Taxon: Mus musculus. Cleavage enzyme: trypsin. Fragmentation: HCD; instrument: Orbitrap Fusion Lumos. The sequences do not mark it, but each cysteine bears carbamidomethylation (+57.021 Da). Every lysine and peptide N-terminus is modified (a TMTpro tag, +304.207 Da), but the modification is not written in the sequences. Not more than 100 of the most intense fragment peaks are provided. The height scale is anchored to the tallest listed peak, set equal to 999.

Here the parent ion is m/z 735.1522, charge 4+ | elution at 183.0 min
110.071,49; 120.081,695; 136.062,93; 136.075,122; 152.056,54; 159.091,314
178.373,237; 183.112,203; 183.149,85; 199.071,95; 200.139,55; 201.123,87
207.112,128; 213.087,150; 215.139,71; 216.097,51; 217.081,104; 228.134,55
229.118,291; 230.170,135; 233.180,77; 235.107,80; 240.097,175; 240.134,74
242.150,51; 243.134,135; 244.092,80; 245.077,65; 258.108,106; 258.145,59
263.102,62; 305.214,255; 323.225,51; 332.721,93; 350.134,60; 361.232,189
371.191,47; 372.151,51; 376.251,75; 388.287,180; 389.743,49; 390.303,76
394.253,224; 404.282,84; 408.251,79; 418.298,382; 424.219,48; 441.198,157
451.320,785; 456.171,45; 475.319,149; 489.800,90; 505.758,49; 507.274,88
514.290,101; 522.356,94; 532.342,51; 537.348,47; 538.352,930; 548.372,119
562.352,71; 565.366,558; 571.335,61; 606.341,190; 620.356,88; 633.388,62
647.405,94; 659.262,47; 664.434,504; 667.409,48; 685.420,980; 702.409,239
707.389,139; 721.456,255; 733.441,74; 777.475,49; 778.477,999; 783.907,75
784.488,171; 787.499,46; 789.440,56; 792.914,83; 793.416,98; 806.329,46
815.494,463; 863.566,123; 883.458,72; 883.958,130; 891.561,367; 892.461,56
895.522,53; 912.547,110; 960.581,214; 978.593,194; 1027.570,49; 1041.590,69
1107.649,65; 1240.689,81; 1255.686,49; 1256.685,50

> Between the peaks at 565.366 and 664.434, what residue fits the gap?
The match is valine (V): gap 99.068, residue mass 99.068.

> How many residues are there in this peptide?
Number of residues: 21.

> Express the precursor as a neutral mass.
2936.580 Da; that is (m/z − 1.00728) times 4.

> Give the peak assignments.
ion	m/z
y1 +K	451.320
y2 +S	538.352
y3 +F	685.420
y4 +V	784.488
y5 +Q	912.547
y6 +E	1041.590
b1 +L	418.298
b2 +F	565.366
b3 +V	664.434
b4 +G	721.456
b5 +G	778.477
b6 +L	891.561
b7 +S	978.593
b9 +FD	1240.689
y3-H2O	667.409
y5-NH3	895.522
b7-H2O	960.581
b8-H2O	1107.649
a1	390.303
a6	863.566
LS-H2O internal	183.112
DT-H2O internal	199.071
QV-CO internal	200.139
LS internal	201.123
SF-CO internal	207.112
LE-CO internal	215.139
TN internal	216.097
DT internal	217.081
QV internal	228.134
SF internal	235.107
EQ-H2O internal	240.097
GLS-H2O internal	240.134
LE internal	243.134
NE internal	244.092
EQ internal	258.108
GLS internal	258.145
FD internal	263.102
SFD internal	350.134
LEQ internal	371.191
NEQ internal	372.151
imm(F)	120.081
intact tag	305.214

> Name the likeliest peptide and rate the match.
1. LFVGGLSFDTNEQALEQVFSK (confident, 99%)

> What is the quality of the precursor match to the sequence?
A theoretical m/z of 735.1518 puts the error at +0.6 ppm.